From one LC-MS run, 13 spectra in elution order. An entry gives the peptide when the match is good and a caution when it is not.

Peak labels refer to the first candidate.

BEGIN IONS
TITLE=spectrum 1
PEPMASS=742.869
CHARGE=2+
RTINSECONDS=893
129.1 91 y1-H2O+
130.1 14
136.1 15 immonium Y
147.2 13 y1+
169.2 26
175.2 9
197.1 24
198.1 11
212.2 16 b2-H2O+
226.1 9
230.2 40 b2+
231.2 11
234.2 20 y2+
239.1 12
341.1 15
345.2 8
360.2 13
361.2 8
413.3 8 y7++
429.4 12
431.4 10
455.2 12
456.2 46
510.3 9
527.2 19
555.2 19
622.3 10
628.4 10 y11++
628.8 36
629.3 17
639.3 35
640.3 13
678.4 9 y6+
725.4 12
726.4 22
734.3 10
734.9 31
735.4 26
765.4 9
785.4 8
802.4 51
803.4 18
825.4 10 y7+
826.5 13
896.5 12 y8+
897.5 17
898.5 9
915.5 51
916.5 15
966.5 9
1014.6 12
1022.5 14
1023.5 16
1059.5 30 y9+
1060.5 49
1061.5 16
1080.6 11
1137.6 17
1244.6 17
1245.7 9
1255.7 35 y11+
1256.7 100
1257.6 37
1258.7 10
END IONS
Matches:
1. TKPVYAFEEADSK [90%]
Chemical formula: C67H101N15O23; Calculated mass: 1483.7195 Da; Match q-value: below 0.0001; Taxon: Nitrosopumilus maritimus

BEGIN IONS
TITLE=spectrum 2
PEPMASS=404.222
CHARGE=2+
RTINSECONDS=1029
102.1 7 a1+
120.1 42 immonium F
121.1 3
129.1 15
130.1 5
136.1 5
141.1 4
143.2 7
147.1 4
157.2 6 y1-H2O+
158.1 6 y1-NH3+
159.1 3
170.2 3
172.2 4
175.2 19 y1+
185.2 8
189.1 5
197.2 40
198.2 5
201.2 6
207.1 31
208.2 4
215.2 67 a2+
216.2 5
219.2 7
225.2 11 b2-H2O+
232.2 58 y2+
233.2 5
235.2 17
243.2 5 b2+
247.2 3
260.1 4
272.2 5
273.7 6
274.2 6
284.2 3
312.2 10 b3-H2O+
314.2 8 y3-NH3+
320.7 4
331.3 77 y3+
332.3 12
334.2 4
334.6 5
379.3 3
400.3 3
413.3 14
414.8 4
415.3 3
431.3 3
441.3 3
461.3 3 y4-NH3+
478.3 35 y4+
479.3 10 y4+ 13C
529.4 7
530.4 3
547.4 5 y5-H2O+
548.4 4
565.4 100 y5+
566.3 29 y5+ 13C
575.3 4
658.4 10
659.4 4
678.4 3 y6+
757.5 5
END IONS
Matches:
1. ELSFVGR [99%]
Chemical formula: C36H58N10O11; Calculated mass: 806.4287 Da; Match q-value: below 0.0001; Taxon: Nitrosopumilus maritimus

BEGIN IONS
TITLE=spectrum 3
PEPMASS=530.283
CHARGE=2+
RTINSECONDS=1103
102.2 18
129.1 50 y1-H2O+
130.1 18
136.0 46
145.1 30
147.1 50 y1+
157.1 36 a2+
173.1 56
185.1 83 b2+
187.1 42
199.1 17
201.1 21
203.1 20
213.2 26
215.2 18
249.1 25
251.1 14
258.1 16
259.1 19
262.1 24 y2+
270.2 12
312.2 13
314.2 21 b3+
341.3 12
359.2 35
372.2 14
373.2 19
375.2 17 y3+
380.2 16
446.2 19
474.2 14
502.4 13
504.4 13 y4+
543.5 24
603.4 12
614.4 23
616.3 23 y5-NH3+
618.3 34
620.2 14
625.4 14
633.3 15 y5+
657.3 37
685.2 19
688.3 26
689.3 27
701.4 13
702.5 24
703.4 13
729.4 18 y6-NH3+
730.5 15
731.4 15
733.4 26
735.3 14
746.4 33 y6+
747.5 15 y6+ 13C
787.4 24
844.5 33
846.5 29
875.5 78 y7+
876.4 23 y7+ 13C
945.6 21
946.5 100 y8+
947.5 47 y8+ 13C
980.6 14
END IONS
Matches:
1. IAELEEIDK [99%]
Chemical formula: C46H78N10O18; Calculated mass: 1058.5496 Da; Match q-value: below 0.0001; Taxon: Nitrosopumilus maritimus

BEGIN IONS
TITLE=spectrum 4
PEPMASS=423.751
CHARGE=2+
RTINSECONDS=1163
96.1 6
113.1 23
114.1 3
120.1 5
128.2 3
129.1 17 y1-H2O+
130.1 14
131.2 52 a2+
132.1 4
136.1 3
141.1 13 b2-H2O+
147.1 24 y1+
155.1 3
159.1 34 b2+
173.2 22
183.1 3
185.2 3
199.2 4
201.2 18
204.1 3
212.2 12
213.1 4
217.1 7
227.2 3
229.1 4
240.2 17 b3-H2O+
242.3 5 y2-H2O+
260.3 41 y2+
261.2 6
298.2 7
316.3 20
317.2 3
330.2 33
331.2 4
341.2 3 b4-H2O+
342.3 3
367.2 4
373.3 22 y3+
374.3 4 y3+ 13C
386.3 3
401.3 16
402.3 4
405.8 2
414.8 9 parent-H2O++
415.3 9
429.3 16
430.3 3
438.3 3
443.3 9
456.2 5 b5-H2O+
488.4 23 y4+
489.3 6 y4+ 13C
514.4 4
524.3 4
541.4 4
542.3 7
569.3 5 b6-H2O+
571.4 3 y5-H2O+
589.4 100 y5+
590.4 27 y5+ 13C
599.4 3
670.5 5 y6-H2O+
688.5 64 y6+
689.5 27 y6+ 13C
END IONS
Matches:
1. GTVTDILK [99%]
Chemical formula: C37H67N9O13; Calculated mass: 845.4858 Da; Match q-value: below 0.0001; Taxon: Nitrosopumilus maritimus

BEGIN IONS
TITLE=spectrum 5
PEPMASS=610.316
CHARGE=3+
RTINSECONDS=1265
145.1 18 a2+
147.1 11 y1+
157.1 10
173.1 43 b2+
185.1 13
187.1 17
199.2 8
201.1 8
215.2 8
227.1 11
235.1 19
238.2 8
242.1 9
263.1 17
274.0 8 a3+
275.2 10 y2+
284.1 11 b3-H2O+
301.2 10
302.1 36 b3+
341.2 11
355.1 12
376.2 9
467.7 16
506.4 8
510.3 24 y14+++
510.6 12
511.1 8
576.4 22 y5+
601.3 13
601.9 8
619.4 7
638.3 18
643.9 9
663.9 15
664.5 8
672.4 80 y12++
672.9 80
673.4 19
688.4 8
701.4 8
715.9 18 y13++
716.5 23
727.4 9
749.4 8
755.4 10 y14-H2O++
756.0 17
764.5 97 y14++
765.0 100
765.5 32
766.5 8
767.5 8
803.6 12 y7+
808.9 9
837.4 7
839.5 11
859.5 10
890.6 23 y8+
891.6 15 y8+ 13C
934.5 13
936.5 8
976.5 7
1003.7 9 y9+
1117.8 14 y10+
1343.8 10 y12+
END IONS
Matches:
1. DGEPSPENLSNISTLKK [99%]
Chemical formula: C77H129N21O30; Calculated mass: 1827.9214 Da; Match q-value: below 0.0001; Taxon: Nitrosopumilus maritimus

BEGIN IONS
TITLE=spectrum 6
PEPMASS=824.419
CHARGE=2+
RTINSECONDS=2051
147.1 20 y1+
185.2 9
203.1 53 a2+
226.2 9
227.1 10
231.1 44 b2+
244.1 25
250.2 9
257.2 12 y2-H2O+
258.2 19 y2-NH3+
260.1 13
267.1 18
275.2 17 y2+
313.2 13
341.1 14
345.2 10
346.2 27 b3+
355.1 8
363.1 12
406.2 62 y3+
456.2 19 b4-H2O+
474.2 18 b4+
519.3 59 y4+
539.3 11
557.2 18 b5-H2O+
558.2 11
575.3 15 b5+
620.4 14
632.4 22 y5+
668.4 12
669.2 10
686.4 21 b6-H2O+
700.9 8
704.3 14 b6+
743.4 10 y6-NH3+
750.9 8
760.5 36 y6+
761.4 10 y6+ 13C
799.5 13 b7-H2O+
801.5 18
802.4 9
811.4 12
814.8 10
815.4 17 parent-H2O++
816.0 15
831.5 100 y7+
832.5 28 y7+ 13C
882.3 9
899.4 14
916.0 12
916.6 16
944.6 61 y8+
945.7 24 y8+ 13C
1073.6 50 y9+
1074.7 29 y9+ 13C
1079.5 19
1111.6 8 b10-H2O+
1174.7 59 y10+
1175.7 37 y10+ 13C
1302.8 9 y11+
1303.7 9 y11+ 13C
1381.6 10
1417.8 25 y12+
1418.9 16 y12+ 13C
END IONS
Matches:
1. TEDQTEIAQIIMQK [99%]
Chemical formula: C69H118N18O26S; Calculated mass: 1646.8185 Da; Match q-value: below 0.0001; Taxon: Nitrosopumilus maritimus

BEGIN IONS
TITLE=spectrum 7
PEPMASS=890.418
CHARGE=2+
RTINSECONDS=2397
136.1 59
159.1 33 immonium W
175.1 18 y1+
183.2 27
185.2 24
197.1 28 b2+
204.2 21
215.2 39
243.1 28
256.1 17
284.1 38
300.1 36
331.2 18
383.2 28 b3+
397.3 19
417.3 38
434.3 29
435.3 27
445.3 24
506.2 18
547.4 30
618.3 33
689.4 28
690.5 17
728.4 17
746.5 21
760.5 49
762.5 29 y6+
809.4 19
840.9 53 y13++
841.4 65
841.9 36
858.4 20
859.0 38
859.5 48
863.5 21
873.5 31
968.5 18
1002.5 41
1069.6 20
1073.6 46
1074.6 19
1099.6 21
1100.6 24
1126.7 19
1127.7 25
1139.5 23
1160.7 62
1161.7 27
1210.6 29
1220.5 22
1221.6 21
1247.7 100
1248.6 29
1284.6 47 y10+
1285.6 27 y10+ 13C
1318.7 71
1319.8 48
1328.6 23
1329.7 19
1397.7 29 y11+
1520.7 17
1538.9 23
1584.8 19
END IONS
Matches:
1. VPWLDMM(ox)ESC(cam)NIIR [55%]
2. VPWLDM(ox)MESC(cam)NIIR [35%]
Taxon: Nitrosopumilus maritimus

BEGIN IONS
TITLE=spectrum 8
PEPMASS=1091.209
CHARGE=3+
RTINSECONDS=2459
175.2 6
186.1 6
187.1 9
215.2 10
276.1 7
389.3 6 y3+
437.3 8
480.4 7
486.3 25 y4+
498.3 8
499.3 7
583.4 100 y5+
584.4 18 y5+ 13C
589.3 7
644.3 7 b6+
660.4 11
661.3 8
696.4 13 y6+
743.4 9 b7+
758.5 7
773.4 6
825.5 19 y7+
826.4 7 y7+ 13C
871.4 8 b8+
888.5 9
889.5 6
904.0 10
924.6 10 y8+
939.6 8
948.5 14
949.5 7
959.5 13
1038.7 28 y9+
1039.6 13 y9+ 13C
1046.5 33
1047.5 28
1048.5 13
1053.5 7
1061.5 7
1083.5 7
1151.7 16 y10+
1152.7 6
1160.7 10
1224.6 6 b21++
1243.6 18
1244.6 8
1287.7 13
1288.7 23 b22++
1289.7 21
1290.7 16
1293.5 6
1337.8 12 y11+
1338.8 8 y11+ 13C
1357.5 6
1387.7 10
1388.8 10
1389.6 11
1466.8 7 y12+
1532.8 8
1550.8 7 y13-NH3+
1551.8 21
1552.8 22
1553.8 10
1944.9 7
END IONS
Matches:
1. TENSPDVKPYTQETNTEWINVELPPELK [99%]
Chemical formula: C145H223N35O51; Calculated mass: 3270.5932 Da; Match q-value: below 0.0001; Taxon: Nitrosopumilus maritimus

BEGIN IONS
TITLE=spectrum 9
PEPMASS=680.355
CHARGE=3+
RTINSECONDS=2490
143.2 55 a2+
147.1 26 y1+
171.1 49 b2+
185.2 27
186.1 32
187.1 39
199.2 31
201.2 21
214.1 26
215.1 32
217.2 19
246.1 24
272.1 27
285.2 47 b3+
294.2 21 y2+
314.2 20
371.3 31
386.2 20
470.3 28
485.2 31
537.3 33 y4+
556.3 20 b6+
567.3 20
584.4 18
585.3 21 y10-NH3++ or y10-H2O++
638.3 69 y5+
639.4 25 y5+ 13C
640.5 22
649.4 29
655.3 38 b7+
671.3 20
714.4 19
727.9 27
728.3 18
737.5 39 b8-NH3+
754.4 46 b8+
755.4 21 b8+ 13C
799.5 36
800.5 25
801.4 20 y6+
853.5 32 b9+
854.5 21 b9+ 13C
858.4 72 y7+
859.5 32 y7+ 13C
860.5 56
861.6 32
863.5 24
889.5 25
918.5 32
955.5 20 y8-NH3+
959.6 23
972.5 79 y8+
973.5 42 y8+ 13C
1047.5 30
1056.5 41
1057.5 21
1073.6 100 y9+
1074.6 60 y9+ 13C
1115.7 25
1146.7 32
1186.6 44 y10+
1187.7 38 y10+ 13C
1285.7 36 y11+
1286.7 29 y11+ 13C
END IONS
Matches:
1. AVNVGDVVVITNGYTNEFK [99%]
Chemical formula: C91H143N23O30; Calculated mass: 2038.0371 Da; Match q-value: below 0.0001; Taxon: Nitrosopumilus maritimus

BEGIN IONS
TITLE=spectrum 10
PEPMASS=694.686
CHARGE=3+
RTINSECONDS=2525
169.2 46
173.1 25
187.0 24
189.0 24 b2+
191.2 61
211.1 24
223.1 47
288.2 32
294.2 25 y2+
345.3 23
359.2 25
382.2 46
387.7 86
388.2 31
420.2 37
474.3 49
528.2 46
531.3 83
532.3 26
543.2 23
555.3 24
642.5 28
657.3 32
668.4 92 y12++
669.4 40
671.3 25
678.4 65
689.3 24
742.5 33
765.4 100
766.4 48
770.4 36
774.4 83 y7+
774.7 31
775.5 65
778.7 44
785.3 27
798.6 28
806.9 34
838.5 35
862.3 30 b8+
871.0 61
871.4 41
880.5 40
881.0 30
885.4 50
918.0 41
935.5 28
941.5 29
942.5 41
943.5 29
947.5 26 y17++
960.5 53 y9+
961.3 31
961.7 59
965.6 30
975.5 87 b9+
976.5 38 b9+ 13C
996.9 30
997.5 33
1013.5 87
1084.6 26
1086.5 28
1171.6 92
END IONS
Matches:
1. TSDSKLDDIFGEPVNAVFK [90%]
Chemical formula: C93H144N22O32; Calculated mass: 2081.0317 Da; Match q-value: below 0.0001; Taxon: Nitrosopumilus maritimus

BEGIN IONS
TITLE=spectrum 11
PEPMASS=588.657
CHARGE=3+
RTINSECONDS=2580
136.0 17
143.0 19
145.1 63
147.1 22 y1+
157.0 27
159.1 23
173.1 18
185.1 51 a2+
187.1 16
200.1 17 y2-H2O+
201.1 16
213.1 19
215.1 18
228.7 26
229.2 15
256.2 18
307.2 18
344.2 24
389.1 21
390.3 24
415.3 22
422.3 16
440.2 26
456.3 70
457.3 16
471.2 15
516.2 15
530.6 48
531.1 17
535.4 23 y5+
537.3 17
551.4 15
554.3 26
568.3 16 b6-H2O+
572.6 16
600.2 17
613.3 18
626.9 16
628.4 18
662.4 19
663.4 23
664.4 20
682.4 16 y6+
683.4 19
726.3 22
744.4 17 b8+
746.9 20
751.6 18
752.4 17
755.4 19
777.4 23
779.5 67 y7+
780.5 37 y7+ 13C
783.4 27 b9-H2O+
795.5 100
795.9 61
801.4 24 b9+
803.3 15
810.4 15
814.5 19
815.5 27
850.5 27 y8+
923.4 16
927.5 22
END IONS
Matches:
1. VIC(cam)VGGGTGIAPFVAFAK [90%]
Chemical formula: C82H130N20O21S; Calculated mass: 1762.9440 Da; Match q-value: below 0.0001; Taxon: Nitrosopumilus maritimus

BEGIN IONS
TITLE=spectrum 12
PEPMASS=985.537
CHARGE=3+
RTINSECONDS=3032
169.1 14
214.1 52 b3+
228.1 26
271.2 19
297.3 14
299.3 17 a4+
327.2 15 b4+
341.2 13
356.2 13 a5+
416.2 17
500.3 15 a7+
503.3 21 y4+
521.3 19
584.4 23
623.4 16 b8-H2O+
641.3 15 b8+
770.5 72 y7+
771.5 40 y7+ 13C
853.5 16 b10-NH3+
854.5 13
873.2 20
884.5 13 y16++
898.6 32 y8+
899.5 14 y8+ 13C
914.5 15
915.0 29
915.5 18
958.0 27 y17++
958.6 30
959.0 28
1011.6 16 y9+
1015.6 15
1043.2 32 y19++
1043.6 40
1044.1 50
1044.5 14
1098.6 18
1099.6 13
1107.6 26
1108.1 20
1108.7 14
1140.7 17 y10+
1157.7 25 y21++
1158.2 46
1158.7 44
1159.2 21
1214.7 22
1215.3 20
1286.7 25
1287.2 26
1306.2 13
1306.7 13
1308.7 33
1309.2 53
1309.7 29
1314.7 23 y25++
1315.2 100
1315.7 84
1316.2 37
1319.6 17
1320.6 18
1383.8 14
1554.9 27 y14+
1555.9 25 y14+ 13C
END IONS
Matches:
1. GGVIGGSLTQGIFNVGDEIEIKPGILNEK [90%]
Chemical formula: C131H216N34O43; Calculated mass: 2953.5761 Da; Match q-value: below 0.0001; Taxon: Nitrosopumilus maritimus

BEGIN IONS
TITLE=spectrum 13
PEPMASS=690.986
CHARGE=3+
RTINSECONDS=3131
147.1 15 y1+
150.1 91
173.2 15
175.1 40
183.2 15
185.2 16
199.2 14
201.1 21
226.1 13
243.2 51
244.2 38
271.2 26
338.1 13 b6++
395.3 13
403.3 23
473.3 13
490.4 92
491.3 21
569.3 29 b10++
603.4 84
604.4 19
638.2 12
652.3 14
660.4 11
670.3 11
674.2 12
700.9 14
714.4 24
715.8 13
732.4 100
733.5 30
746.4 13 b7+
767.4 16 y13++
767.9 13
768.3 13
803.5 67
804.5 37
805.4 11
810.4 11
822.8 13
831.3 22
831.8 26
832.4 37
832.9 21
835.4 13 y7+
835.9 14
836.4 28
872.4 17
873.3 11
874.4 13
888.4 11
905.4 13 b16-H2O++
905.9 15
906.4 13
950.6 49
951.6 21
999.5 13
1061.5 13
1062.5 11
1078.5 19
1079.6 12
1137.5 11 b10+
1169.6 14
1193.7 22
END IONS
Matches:
1. DHDGLHAEFDVYAEDIPK [90%]
Chemical formula: C92H131N23O32; Calculated mass: 2069.9330 Da; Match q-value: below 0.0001; Taxon: Nitrosopumilus maritimus

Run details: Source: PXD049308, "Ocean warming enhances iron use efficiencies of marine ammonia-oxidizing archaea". Taxonomy: Nitrosopumilus maritimus SCM1. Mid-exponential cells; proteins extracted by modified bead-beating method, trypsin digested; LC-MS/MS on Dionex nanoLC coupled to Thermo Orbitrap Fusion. Conditions of this sample: strain: SCM1; material: whole cells; medium: trace metal clean medium with 1 mM ammonia. Peptides were produced with trypsin as the protease. Spectrometer: Orbitrap Fusion. Fragment m/z values are accurate only to about 0.5.